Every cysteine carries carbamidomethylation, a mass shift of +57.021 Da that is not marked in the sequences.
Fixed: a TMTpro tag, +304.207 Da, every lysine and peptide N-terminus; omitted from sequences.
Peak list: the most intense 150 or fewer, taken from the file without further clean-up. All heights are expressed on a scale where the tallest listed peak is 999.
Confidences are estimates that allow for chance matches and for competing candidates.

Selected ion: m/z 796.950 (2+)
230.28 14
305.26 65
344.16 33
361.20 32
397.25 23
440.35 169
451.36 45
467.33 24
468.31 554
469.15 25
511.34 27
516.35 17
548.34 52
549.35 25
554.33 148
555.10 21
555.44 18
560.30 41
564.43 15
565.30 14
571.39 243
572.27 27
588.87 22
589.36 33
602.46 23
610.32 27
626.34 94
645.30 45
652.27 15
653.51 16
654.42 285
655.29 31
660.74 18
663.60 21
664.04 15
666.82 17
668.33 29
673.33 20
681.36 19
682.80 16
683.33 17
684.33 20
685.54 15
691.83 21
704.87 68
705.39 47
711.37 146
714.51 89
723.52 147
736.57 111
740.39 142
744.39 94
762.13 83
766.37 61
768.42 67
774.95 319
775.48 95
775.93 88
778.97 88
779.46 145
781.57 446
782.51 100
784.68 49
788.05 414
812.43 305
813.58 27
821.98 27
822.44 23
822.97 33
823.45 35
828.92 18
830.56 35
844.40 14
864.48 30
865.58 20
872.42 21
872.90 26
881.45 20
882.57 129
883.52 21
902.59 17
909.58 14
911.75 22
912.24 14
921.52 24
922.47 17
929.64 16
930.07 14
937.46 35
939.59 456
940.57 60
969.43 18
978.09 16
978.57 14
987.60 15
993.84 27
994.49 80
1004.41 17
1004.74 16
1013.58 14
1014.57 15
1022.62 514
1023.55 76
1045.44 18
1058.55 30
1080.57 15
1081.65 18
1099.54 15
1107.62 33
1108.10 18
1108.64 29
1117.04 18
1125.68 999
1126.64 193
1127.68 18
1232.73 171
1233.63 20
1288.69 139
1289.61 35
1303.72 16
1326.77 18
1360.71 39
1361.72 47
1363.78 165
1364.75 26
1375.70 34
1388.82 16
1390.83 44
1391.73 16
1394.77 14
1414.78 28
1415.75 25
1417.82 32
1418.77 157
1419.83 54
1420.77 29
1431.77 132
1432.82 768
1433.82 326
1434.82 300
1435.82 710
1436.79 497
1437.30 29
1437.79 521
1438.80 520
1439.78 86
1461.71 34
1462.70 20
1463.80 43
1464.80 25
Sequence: YWGTPLPIWR
How sure: 50%
Alternatives: YWGTPLPLWR, probability 50%
The sequence fits with Ile and with Leu.
Explained peaks (best match): 1125.68 -> y9, 468.31 -> b1, 1022.62 -> b6, 939.59 -> y8, 781.57 -> y6, 788.05 -> precursor-H2O 2+, 812.43 -> b4, 654.42 -> b2, 571.39 -> y4, 1126.64 -> y9 isotope, 1232.73 -> b8, 440.35 -> a1, 1418.77 -> b9, 554.33 -> y4-NH3 or y9-H2O 2+, 711.37 -> b3, 882.57 -> y7, 782.51 -> y6 isotope, 626.34 -> a2, 1023.55 -> b6 isotope, 940.57 -> y8 isotope, 1419.83 -> b9 isotope, 1390.83 -> a9, 344.16 -> y2-NH3, 1107.62 -> y9-H2O, 361.20 -> y2, 655.29 -> b2 isotope, 864.48 -> y7-H2O, 813.58 -> b4 isotope, 572.27 -> y4 isotope, 469.15 -> b1 isotope, 921.52 -> y8-H2O, 883.52 -> y7 isotope, 1233.63 -> b8 isotope, 922.47 -> y8-H2O isotope

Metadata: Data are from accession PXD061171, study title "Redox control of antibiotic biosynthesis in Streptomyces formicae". The specimen is from Streptomyces formicae. The sample: material: whole-cell biomass; medium: SFM agar; time: 5 days growth. Digest: trypsin. Fragmentation by CID; spectra measured on Orbitrap Eclipse. The fragment scans are low resolution (about ±0.5 m/z).